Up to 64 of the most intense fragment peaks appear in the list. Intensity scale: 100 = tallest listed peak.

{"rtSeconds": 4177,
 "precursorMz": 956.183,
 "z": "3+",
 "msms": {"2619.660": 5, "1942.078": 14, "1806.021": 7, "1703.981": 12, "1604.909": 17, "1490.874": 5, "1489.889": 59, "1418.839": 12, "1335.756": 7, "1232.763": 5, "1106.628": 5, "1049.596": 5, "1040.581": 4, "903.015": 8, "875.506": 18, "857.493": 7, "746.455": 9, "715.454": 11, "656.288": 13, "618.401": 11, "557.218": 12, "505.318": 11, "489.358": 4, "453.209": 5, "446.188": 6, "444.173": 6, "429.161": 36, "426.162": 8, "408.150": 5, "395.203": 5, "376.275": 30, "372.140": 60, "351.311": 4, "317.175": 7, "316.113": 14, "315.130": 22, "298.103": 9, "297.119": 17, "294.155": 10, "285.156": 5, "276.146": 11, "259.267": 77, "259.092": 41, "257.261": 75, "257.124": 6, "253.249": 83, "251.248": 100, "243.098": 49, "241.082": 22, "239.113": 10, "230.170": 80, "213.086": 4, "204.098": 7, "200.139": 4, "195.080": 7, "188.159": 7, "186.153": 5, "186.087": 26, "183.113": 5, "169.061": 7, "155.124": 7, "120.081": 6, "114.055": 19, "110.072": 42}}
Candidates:
- [+42.0106]-AEEGQVIGVHTVDAWK[+229.1629]EQLEK[+229.1629], 99%
Share of listed intensity explained: 52%; Backbone bonds with an ion: 19 of 20; Protein match: Thioredoxin h (KIW84_050489, Q8GUR9); Residues: 2-22; Organism: Pisum sativum; Precursor neutral mass: 2865.527 Da; Order not fixed by the main ion series: G8-V9
Fragment annotation:
230.170: intact tag
372.140: b3
1489.889: y8
243.098: b2
110.072: imm H
429.161: b4
376.275: y1
315.130: EGQ internal
114.055: b1
875.506: y5
1604.909: y9
297.119: EGQ-H2O internal
1942.078: y12
316.113: EEG internal
656.288: b6
1703.981: y10
1418.839: y7
557.218: b5
618.401: y3
505.318: y2
294.155: GVH internal
298.103: EEG-H2O internal
746.455: y4
903.015: y11++
857.493: y5-H2O
444.173: EEGQ internal
395.203: GVHT internal
1232.763: y6
285.156: GQV internal
1049.596: y14++
453.209: HTVD internal
1040.581: y14-H2O++

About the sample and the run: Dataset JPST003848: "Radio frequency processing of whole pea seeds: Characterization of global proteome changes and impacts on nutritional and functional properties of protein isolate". Sample: Lathyrus oleraceus subsp. oleraceus. Sample details: material: seed protein isolate. The peptides come from proteins digested with trypsin. Acquisition instrument: Q Exactive.